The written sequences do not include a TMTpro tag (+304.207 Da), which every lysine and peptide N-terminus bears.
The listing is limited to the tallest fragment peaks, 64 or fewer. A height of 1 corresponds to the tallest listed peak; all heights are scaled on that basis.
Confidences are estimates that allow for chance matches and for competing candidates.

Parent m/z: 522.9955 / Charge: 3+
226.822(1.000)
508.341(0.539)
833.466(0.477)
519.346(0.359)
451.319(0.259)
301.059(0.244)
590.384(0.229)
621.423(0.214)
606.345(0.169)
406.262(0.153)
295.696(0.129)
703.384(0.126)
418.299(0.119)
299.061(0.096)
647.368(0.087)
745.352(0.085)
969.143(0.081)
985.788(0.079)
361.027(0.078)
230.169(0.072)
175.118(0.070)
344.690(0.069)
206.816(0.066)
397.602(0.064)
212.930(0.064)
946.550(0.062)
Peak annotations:
- 451.319: y1
- 508.341: y2
- 621.423: y3
- 406.262: b1
- 519.346: b2
- 590.384: b3
- 833.466: b5
- 946.550: b6
Likeliest peptide: TLAQDILGK - 0.99
Formula: C58[13C]14H125N13[15N]4O20; Precursor mass error: +0.6 ppm; Intensity explained: 46%; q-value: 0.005; Order taken from the database: Q4-D5

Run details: Digestion enzyme: trypsin. Recorded on Orbitrap Fusion Lumos.